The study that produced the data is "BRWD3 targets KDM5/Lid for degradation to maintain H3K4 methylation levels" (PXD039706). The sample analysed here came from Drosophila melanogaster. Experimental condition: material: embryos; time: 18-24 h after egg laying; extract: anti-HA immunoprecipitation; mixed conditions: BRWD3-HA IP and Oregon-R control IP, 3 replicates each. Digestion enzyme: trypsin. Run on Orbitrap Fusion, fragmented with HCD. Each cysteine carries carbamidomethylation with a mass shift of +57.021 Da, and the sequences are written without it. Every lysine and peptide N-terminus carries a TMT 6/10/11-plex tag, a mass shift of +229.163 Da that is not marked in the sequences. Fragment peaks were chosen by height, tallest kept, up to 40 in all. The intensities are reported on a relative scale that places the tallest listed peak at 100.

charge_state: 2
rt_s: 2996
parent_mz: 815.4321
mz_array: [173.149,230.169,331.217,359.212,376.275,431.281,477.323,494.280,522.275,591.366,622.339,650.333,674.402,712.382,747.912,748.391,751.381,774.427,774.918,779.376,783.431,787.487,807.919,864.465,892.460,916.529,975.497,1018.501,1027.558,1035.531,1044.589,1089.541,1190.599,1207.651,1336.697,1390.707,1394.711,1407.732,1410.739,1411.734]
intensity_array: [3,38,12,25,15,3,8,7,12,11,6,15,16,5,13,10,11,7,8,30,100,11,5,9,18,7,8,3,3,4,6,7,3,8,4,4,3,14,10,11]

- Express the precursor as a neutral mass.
  (m/z − 1.00728) × 2 = 1628.850 Da.

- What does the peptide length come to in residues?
  Number of residues: 9.

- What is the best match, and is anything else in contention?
  EYQELM(+15.99)NTK
Conf.: 99%
Also possible: none found

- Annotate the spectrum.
  230.169 intact tag, 331.217 a1, 359.212 b1, 376.275 y1, 477.323 y2, 494.280 a2, 522.275 b2, 591.366 y3, 622.339 a3, 650.333 b3, 674.402 y4-CH4SO, 751.381 a4, 779.376 b4, 783.431 precursor-CH4SO(2+), 787.487 y5-CH4SO, 864.465 a5, 892.460 b5, 916.529 y6-CH4SO, 975.497 b6-CH4SO, 1044.589 y7-CH4SO, 1089.541 b7-CH4SO, 1207.651 y8-CH4SO

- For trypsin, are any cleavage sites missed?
  No site was missed.

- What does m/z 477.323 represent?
  m/z 477.323: y2, the last 2 residues (TK), charge 1+.